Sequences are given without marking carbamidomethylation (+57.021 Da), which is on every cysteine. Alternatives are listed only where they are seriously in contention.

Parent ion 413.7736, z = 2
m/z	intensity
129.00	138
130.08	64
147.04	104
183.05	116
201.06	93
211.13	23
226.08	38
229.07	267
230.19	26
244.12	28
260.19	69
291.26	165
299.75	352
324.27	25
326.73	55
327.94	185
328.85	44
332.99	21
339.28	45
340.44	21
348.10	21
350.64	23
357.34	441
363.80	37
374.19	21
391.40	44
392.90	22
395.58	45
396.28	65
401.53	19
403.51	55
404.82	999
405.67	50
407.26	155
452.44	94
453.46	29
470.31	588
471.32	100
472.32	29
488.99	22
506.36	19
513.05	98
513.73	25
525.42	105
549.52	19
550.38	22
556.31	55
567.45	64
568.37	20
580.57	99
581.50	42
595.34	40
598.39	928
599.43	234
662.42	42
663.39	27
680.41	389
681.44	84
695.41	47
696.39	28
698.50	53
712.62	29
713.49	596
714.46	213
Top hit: KVLT(+27.99)PIK
Estimated probability: 0.65
Alternative assignments: KLDPLLK (0.25); IDKPILK (0.05)
The fragments do not clearly separate these candidates.
Observed mass: 825.533 Da
Assignments (first sequence):
147.04 y1
260.19 y2
357.34 y3
698.50 y6
470.31 b4
567.45 b5
680.41 b6
129.00 y1-H2O
339.28 y3-H2O
291.26 y5-H2O^2
211.13 b2-NH3
324.27 b3-NH3
550.38 b5-NH3
662.42 b6-H2O
404.82 parent-H2O^2
471.32 b4 13C
568.37 b5 13C

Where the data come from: This one is from Homo sapiens. Conditions of this sample: strain: JVM-3; material: cells; treatment: Siglec-7-Fc bait; extract: streptavidin pull-down of proximity-biotinylated proteins. Proteins were proteolysed with trypsin. Instrument used: LTQ Orbitrap Elite. Fragmentation used: CID. Fragments were measured at unit resolution, so match them within 0.5 m/z.